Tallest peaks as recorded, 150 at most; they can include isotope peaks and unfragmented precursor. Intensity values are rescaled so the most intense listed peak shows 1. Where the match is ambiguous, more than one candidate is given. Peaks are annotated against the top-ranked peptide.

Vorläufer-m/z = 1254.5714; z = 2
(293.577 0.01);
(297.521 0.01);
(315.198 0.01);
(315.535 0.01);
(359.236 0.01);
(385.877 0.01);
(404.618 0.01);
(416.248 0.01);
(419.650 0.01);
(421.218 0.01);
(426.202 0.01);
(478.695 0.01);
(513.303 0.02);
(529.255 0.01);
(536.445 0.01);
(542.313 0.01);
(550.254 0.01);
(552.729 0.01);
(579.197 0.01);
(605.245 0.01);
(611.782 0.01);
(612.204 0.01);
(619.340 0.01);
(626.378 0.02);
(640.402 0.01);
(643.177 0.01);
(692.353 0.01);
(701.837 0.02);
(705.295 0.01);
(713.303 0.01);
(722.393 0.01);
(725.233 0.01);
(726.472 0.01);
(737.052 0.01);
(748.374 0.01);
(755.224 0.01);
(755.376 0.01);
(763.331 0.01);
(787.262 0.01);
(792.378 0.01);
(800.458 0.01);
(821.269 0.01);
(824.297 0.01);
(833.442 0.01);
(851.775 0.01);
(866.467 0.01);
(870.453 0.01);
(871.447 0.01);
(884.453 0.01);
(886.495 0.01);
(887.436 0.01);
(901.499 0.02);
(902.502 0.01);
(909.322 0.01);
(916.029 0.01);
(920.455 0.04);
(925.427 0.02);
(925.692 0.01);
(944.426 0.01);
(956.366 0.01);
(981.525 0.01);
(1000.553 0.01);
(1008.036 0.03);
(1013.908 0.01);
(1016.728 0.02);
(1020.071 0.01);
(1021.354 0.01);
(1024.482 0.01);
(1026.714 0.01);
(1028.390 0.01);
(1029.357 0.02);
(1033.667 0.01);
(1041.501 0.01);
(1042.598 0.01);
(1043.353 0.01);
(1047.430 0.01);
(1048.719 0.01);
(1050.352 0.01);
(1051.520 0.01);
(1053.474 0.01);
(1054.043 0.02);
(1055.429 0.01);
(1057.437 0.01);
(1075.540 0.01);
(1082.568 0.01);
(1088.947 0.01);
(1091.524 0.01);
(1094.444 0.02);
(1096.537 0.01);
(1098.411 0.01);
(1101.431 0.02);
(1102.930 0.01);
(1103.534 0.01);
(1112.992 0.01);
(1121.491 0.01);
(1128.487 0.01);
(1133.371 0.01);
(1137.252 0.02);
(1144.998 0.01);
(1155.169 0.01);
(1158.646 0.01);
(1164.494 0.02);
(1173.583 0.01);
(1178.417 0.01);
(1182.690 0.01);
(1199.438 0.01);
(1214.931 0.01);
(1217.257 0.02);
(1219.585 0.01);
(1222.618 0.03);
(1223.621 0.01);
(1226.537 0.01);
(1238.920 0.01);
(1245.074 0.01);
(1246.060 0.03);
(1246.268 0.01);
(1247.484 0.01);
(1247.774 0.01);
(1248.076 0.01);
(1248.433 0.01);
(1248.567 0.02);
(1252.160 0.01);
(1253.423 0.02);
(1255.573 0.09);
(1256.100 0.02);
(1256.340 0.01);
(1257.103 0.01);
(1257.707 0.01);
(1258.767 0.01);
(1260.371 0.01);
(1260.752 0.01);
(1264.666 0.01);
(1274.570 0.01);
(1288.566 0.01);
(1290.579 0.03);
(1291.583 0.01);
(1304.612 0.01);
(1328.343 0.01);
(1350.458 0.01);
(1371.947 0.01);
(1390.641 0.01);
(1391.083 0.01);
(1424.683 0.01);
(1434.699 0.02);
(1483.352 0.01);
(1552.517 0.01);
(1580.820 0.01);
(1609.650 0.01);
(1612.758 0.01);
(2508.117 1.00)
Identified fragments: y3 (315.198) | y4 (416.248) | y5 (513.303) | y13-H2O²⁺ (619.340) | y6 (626.378) | y8 (800.458) | y9 (901.499) | y9 M+1 (902.502) | b8 (909.322) | y10 (1000.553) | b9-NH3 (1021.354) | y21²⁺ (1103.534) | y12 (1158.646) | precursor-NH3²⁺ (1246.060)
ID: NSTNEM[Oxidation]ESESQPASVTSSLPTPAK
Est. probability: 0.60
Runners-up: none of these, probability 0.40
Neutral mass: 2507.128 Da

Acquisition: Organism(s): Homo sapiens. Protease for the digest: trypsin. Recorded on timsTOF Pro 2.